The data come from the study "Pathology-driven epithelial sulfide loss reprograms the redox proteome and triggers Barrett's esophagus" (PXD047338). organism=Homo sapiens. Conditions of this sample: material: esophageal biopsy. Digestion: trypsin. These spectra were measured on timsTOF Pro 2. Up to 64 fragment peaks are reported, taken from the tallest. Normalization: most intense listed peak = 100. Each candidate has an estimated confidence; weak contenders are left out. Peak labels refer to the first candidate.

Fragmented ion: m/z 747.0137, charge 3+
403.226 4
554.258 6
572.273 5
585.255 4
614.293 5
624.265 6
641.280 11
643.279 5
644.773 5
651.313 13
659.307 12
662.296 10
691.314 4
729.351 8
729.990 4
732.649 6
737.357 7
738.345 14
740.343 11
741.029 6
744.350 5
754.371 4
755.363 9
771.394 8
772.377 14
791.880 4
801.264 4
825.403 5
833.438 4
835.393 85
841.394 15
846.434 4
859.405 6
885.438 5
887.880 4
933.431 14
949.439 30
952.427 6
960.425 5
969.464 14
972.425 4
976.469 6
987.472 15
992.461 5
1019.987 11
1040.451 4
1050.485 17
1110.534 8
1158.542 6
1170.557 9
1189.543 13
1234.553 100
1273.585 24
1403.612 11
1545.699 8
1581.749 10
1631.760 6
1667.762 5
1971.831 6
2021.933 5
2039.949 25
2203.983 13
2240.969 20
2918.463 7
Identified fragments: 403.23 y4, 651.31 y6, 738.35 y7, 835.39 y8, 949.44 y9, 1050.49 y10, 1667.76 y15, 572.27 b5, 659.31 b6, 772.38 b7, 859.41 b8, 987.47 b9, 1189.54 b10, 771.39 y8-CH4SO, 885.44 y9-CH4SO, 1234.55 y11-H2O, 933.43 y17-H2O++, 554.26 b5-H2O, 641.28 b6-H2O, 754.37 b7-H2O, 755.36 b7-NH3, 841.39 b8-H2O, 969.46 b9-H2O, 1273.59 b11-NH3
ID: QLNSESLSQW[+15.9949]TNPSTM[+15.9949]ANAK (confidence 0.90)
Calculated mass: 2238.0223 Da
Precursor mass error: -1.3 ppm
Bond coverage: 11 of 19
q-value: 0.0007
From protein: Serpin B5 (SERPINB5, P36952)
Precursor neutral mass: 2238.019 Da